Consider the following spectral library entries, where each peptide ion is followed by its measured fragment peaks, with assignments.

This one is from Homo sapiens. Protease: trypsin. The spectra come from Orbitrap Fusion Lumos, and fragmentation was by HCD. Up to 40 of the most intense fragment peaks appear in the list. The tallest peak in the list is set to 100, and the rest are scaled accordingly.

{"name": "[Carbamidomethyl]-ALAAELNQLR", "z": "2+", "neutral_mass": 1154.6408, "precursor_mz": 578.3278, "MZ": [120.080, 129.101, 136.075, 169.132, 175.118, 185.126, 185.164, 197.127, 199.179, 214.153, 239.093, 242.148, 244.127, 268.164, 272.123, 288.201, 293.172, 299.059, 313.185, 355.068, 356.068, 384.221, 416.259, 485.278, 513.265, 530.301, 600.306, 643.385, 712.398, 753.380, 772.426, 783.436, 843.462, 868.445, 896.489, 897.475, 898.467, 914.499, 929.394, 1027.581], "abundance": [2, 2, 1, 2, 4, 1, 1, 2, 2, 69, 2, 26, 1, 2, 2, 2, 2, 2, 15, 6, 9, 4, 2, 1, 4, 8, 2, 10, 3, 1, 18, 2, 41, 1, 1, 3, 2, 100, 2, 7], "ann": ["", "", "", "", "y1", "LA internal", "", "", "", "a2", "", "b2", "", "", "AAE internal", "y2", "", "", "b3", "", "", "b4", "y3", "", "b5", "y4", "", "y5", "", "", "y6", "", "y7", "b8", "y8-H2O", "y8-NH3", "", "y8", "", "y9"]}
Confidence: 85%